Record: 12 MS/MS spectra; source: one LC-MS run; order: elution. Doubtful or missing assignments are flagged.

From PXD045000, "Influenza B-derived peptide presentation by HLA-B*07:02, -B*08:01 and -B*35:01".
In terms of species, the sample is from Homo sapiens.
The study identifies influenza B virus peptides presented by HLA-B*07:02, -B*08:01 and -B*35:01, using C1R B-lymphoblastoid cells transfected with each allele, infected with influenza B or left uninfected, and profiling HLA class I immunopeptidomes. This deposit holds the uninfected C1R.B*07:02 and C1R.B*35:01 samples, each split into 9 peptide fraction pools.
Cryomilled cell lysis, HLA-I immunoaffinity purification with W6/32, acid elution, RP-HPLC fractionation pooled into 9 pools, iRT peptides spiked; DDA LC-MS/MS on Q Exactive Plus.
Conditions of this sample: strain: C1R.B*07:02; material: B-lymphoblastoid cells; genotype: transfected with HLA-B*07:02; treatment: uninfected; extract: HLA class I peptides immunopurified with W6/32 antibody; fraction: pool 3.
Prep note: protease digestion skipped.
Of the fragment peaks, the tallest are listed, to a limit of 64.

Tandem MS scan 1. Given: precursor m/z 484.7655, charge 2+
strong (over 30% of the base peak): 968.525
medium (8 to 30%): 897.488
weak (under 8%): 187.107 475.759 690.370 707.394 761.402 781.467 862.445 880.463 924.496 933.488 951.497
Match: APRRPEATA
How sure: probable
Theoretical neutral mass: 967.5199 Da; Matched intensity: 91%; Cleavages seen: 2 of 8; Neutral mass: 967.516 Da; Stretches of unproven order: P2-E6, A7-A9
Peak labels: 475.759 = prec-H2O^2+, 690.370 = b6-NH3, 707.394 = b6, 761.402 = b7-NH3, 862.445 = b8-NH3, 880.463 = y8-NH3, 897.488 = y8, 968.525 = prec

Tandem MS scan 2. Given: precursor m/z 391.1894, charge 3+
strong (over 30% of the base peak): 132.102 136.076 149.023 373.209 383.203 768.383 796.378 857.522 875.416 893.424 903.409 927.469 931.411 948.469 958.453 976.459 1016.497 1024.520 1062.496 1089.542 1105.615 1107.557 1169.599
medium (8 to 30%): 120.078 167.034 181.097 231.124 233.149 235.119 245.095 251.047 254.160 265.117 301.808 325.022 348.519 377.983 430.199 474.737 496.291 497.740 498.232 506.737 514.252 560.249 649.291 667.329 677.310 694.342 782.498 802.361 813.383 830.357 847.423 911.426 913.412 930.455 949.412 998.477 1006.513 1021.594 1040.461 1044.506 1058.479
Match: M[+15.9949]PHEKHYTL
How sure: uncertain
Neutral mass: 1170.546 Da
Peak labels: 132.102 = y1, 136.076 = immonium Y, 181.097 = b2-CH4SO, 233.149 = y2, 245.095 = b2, 875.416 = b7-CH4SO, 927.469 = y7, 976.459 = b8-CH4SO, 1006.513 = y8-H2O, 1024.520 = y8, 1040.461 = b8

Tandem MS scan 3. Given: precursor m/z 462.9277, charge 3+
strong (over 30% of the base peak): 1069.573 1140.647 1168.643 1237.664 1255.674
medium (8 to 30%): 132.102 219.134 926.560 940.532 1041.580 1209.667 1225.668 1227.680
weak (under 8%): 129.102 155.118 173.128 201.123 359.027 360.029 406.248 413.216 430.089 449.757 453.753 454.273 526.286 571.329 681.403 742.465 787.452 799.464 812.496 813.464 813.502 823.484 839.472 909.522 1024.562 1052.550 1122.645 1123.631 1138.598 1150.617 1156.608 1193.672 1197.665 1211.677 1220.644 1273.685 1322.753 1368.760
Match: SPRKISRDEVSL
How sure: probable
Theoretical neutral mass: 1385.7627 Da; Matched intensity: 76%; Cleavages seen: 4 of 11; Neutral mass: 1385.761 Da; Stretches of unproven order: S1-D8
Peak labels: 132.102 = y1, 201.123 = y2-H2O, 219.134 = y2, 526.286 = b9-H2O^2+, 940.532 = b8, 1041.580 = a9, 1052.550 = b9-NH3, 1069.573 = b9, 1140.647 = a10, 1168.643 = b10, 1227.680 = a11, 1237.664 = b11-H2O, 1255.674 = b11

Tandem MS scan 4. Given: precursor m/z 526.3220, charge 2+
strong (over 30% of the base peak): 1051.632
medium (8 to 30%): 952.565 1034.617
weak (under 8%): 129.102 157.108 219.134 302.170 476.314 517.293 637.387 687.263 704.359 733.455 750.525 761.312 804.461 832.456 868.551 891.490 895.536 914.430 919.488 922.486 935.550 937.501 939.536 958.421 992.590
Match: RPVQRLPSV
How sure: probable
Theoretical neutral mass: 1050.6298 Da; Matched intensity: 62%; Cleavages seen: 3 of 8; Neutral mass: 1050.629 Da; Stretches of unproven order: P2-R5, P7-V9
Peak labels: 302.170 = y3, 637.387 = b5, 733.455 = b6-NH3, 895.536 = y8, 1051.632 = prec

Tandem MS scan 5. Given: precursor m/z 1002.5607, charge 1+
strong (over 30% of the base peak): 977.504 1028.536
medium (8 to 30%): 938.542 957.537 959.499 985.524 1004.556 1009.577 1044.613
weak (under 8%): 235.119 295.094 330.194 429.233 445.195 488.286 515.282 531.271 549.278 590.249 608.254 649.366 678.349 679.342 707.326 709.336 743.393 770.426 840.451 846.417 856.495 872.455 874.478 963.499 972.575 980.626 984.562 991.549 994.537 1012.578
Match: KPVYPGQTL
How sure: probable
Theoretical neutral mass: 1001.5546 Da; Matched intensity: 8%; Cleavages seen: 4 of 8; Neutral mass: 1001.553 Da; Stretches of unproven order: P2-V3, P5-Q7, T8-L9
Peak labels: 488.286 = b4, 515.282 = y5, 678.349 = y6, 770.426 = b7, 874.478 = y8, 984.562 = prec-H2O, 985.524 = prec-NH3

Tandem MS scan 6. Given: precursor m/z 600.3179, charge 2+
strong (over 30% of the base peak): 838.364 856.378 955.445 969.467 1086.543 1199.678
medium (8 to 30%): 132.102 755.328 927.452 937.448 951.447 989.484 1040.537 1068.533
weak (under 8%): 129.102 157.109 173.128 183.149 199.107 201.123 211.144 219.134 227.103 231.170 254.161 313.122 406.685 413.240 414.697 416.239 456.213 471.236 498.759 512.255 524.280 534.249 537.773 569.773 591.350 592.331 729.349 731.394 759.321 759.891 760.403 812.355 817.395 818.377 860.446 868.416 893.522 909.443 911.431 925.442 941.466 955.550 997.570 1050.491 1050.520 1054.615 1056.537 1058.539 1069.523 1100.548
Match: IPEERNETVL
How sure: secure
Theoretical neutral mass: 1198.6194 Da; Matched intensity: 45%; Cleavages seen: 6 of 9; Neutral mass: 1198.621 Da; Stretches of unproven order: E4-E7
Peak labels: 132.102 = y1, 173.128 = int. TV-CO, 183.149 = a2, 199.107 = int. PE-CO, 201.123 = int. TV, 211.144 = b2, 227.103 = int. PE, 231.170 = y2, 755.328 = int. PEERNE, 860.446 = y7, 868.416 = b7, 941.466 = a8, 951.447 = b8-H2O, 969.467 = b8, 989.484 = y8, 1040.537 = a9, 1050.520 = b9-H2O, 1068.533 = b9, 1069.523 = y9-NH3, 1086.543 = y9

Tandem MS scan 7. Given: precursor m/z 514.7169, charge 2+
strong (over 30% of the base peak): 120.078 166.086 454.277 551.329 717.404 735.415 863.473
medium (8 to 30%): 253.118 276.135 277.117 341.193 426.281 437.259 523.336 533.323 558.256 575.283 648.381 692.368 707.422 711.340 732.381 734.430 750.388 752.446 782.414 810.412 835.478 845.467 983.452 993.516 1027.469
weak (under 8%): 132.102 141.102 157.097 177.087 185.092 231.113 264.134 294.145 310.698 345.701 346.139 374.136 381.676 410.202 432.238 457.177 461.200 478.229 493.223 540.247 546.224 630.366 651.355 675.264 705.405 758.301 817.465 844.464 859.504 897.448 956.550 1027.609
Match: APM[+15.9949]ETETSF
How sure: probable
Theoretical neutral mass: 1027.4168 Da; Matched intensity: 11%; Cleavages seen: 4 of 8; Neutral mass: 1027.419 Da; Stretches of unproven order: A1-T5
Peak labels: 120.078 = immonium F, 141.102 = a2, 166.086 = y1, 253.118 = y2, 546.224 = b5, 675.264 = b6, 758.301 = b7-H2O
Probable co-eluting peptide: SPRIPPSQF/2 at m/z 514.78, with 185.092 = b2, 294.145 = y2, 341.193 = b3, 454.277 = b4, 478.229 = y4, 551.329 = b5, 575.283 = y5, 648.381 = b6, 735.415 = b7, 844.464 = y7, 863.473 = b8

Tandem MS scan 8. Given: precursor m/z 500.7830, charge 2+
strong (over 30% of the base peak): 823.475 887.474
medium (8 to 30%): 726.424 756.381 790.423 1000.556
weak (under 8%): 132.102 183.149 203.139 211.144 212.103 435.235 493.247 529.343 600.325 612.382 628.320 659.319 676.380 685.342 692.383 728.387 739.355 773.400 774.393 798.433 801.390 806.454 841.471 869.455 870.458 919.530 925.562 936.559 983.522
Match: LPNM[+15.9949]RIGAL
How sure: secure
Theoretical neutral mass: 999.5535 Da; Matched intensity: 82%; Cleavages seen: 7 of 8; Neutral mass: 999.551 Da; Stretches of unproven order: I6-G7
Peak labels: 132.102 = y1, 183.149 = a2, 203.139 = y2, 211.144 = b2, 212.103 = int. PN, 435.235 = b8^2+, 529.343 = y5, 600.325 = a5, 612.382 = y6-CH4SO, 628.320 = b5, 676.380 = y6, 685.342 = int. PNM[+15.9949]RIG, 726.424 = y7-CH4SO, 773.400 = y7-NH3, 790.423 = y7, 798.433 = b7, 823.475 = y8-CH4SO, 887.474 = y8, 1000.556 = prec

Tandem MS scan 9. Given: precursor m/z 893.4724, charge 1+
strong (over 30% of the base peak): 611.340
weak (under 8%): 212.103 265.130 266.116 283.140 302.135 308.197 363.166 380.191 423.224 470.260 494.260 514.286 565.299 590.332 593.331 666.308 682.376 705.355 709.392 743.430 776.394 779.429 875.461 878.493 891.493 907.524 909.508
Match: NPAPPIDAV
How sure: secure
Theoretical neutral mass: 892.4654 Da; Matched intensity: 84%; Cleavages seen: 7 of 8; Neutral mass: 892.465 Da; Stretches of unproven order: P5-I6
Peak labels: 212.103 = b2, 283.140 = b3, 308.197 = int. PPI, 363.166 = b4-NH3, 380.191 = b4, 423.224 = int. PPID, 494.260 = int. PPIDA, 514.286 = y5, 590.332 = b6, 593.331 = y6-H2O, 611.340 = y6, 682.376 = y7, 705.355 = b7, 776.394 = b8, 779.429 = y8, 875.461 = prec-H2O

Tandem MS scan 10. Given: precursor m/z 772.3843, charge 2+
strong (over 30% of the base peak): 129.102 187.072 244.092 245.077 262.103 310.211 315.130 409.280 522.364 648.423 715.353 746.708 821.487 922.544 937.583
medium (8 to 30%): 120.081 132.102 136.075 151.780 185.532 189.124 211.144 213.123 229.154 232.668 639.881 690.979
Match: LPVVINGGATSSGEQD
How sure: probable
Theoretical neutral mass: 1542.7526 Da; Matched intensity: 50%; Cleavages seen: 6 of 15; Neutral mass: 1542.754 Da; Stretches of unproven order: L1-P2, N6-A9, T10-E14, Q15-D16
Peak labels: 187.072 = int. GE, 211.144 = b2, 244.092 = y2-H2O, 245.077 = y2-NH3, 262.103 = y2, 310.211 = b3, 315.130 = int. GEQ, 409.280 = b4, 522.364 = b5, 821.487 = b9

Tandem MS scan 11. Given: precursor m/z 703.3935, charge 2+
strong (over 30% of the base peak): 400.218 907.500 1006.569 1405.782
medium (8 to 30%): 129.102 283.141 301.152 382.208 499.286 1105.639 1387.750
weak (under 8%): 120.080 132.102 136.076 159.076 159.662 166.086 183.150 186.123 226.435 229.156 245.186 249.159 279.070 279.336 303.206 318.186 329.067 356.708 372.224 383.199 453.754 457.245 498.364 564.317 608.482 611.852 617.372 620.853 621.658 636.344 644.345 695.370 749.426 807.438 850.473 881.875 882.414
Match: KGDVGVGTIVGSAVF
How sure: probable
Theoretical neutral mass: 1404.7613 Da; Matched intensity: 62%; Cleavages seen: 6 of 14; Neutral mass: 1404.772 Da; Stretches of unproven order: K1-G2, G7-V14
Peak labels: 120.080 = immonium F, 159.076 = int. GT, 166.086 = y1, 186.123 = b2, 283.141 = b3-H2O, 301.152 = b3, 318.186 = y3-H2O, 372.224 = a4, 382.208 = b4-H2O, 383.199 = b4-NH3, 400.218 = b4, 457.245 = b5, 611.852 = b14-H2O^2+, 620.853 = b14^2+, 850.473 = y9, 1006.569 = y11, 1105.639 = y12, 1405.782 = prec

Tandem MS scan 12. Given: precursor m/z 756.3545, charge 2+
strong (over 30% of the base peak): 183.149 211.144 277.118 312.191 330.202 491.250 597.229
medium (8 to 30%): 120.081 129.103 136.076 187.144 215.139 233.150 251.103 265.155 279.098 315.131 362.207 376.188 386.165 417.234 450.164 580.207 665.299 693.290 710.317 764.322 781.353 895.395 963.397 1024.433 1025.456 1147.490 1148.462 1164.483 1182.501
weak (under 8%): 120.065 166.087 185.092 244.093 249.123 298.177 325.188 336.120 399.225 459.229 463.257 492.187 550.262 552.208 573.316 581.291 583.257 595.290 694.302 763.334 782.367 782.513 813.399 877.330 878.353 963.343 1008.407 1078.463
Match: DYGNFLANEASPLT
How sure: secure
Theoretical neutral mass: 1510.6940 Da; Matched intensity: 67%; Cleavages seen: 12 of 13; Neutral mass: 1510.694 Da; Stretches of unproven order: D1-Y2
Peak labels: 120.065 = y1, 120.081 = immonium F, 136.076 = immonium Y, 183.149 = int. PL-CO, 185.092 = int. SP, 211.144 = int. PL, 215.139 = y2-H2O, 233.150 = y2, 244.093 = int. NE, 251.103 = a2, 279.098 = b2, 298.177 = int. SPL, 312.191 = y3-H2O, 315.131 = int. ANE, 330.202 = y3, 336.120 = b3, 386.165 = int. ANEA, 399.225 = y4-H2O, 417.234 = y4, 450.164 = b4, 580.207 = b5-NH3, 597.229 = b5, 693.290 = b6-NH3, 710.317 = b6, 763.334 = b7-H2O, 764.322 = b7-NH3, 781.353 = b7, 895.395 = b8, 1024.433 = b9, 1078.463 = b10-NH3, 1164.483 = b11-H2O, 1182.501 = b11